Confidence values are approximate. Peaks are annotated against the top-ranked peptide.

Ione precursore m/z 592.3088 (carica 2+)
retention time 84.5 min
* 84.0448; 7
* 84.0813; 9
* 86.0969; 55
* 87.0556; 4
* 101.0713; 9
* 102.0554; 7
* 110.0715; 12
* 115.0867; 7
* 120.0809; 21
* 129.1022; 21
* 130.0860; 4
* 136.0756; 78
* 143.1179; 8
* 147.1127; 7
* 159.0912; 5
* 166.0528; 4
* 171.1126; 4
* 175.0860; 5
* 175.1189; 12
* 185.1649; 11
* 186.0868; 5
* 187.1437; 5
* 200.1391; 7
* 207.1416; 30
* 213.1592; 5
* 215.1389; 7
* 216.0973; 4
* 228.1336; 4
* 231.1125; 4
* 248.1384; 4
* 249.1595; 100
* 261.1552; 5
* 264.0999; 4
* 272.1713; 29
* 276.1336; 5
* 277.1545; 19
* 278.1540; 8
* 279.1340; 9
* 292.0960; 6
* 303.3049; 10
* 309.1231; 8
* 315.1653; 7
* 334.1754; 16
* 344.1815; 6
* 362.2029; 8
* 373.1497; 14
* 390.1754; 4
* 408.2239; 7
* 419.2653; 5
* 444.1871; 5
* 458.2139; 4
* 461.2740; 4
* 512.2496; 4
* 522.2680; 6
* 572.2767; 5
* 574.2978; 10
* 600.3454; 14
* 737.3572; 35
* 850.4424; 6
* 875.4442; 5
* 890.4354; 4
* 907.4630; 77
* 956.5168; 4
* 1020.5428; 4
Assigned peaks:
mz,ion
147.1127,y1
261.1552,y2
408.2239,y3
522.2680,y4
737.3572,y6
850.4424,y7
907.4630,y8
1020.5428,y9
277.1545,b2
334.1754,b3
129.1022,y1-H2O
130.0860,y1-NH3
890.4354,y8-NH3
249.1595,a2
143.1179,IG-CO internal
171.1126,IG internal
216.0973,SQ internal
390.1754,QNF internal
84.0448,immonium Q-NH3
84.0813,immonium K-NH3
86.0969,immonium L/I
87.0556,immonium N
101.0713,immonium Q
120.0809,immonium F
136.0756,immonium Y
Sequence: YIGISQNFNK
Est. probability: 0.99
Chemical formula: C54H82N14O16
Mass error: -0.2 ppm
Share of listed intensity explained: 63%
Cleavages seen: 8 of 9
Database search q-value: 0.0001
Taxon: Mus musculus
Residues the ladder does not order: S5-Q6

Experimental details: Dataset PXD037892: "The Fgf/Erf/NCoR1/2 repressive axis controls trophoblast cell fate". The sample derives from Mus musculus. The sample: strain: TSGFP trophoblast stem cell line; material: trophoblast stem cells; genotype: Tbl1x-3xFlag overexpression; treatment: PD0325901; dose: 3 µM; extract: anti-FLAG co-immunoprecipitation of nuclear extract, on-bead digest; method: Q Exactive HF. The digest was prepared with trypsin. Fragmented by HCD.